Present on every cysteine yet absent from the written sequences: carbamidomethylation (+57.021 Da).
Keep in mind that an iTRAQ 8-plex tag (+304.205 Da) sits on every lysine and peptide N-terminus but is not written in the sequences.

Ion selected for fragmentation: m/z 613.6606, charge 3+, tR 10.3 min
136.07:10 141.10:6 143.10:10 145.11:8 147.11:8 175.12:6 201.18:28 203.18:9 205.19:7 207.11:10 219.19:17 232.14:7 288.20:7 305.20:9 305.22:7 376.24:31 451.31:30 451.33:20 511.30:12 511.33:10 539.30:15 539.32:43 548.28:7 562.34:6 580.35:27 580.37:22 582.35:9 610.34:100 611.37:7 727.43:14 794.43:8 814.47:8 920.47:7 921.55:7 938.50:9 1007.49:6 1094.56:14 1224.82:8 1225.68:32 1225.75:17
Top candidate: AYAPSSGSSFEK (confidence 99%)
Mods: only the fixed ones; Calculated mass: 1837.9672 Da; Precursor mass error: -3.9 ppm; Observed mass: 1837.960 Da; Order not shown by the fragments: P4-S5, S6-G7
Explained peaks: 136.07 immonium Y; 376.24 b1; 451.31 y1; 511.33 a2; 539.32 b2; 580.37 y2; 582.35 a3; 610.34 b3; 727.43 y3; 794.43 b5; 814.47 y4; 920.47 b7-H2O; 938.50 b7

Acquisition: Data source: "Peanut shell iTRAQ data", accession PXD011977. Source species: Arachis hypogaea. Conditions of this sample: run type: fraction series; material: shell; extract: high-pH reversed-phase peptide fraction; itraq channels: mixed treatment conditions. Proteins were proteolysed with trypsin. Instrument of acquisition: TripleTOF 5600.